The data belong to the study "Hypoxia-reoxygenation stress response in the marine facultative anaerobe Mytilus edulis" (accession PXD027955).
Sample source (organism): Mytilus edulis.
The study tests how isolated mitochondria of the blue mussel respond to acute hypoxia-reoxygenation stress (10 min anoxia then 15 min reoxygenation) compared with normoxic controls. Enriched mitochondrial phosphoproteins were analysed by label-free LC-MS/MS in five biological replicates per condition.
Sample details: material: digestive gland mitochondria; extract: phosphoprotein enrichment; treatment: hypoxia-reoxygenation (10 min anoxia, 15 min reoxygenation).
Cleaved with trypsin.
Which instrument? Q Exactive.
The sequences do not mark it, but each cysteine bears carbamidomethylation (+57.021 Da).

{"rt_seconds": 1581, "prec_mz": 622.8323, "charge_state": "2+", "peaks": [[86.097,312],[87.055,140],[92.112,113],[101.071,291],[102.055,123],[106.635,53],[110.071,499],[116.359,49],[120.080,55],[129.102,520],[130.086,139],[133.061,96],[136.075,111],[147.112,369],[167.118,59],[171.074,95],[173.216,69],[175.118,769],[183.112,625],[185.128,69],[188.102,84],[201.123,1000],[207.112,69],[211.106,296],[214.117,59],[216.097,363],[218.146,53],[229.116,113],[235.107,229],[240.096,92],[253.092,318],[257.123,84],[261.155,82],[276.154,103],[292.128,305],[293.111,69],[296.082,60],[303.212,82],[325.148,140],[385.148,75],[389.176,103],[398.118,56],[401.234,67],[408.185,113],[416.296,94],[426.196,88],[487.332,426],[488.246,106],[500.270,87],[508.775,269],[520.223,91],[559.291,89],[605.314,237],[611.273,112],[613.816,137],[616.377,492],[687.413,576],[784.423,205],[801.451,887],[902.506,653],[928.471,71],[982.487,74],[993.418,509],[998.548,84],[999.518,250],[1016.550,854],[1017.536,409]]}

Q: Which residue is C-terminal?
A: R, that is, arginine.

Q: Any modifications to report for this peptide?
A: None to report.

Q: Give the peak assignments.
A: 175.118 y1, 303.212 y2, 416.296 y3, 487.332 y4, 616.377 y5, 687.413 y6, 801.451 y7, 401.234 y7++, 902.506 y8, 1016.550 y9, 508.775 y9++, 229.116 b2, 784.423 y7-NH3, 998.548 y9-H2O, 999.518 y9-NH3, 500.270 y9-NH3++, 211.106 b2-H2O, 325.148 b3-H2O, 426.196 b4-H2O, 611.273 b6-H2O, 102.055 a1, 201.123 a2, 613.816 prec-H2O++, 185.128 int(AL), 188.102 int(NT-CO), 214.117 int(VN), 216.097 int(NT), 86.097 immonium L/I, 87.055 immonium N

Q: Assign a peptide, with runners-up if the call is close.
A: EVNTNAEALKR 99%

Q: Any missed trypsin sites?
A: The number of missed sites is 1: after K10.

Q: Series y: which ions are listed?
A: y1, y2, y3, y4, y5, y6, y7, y8 and y9.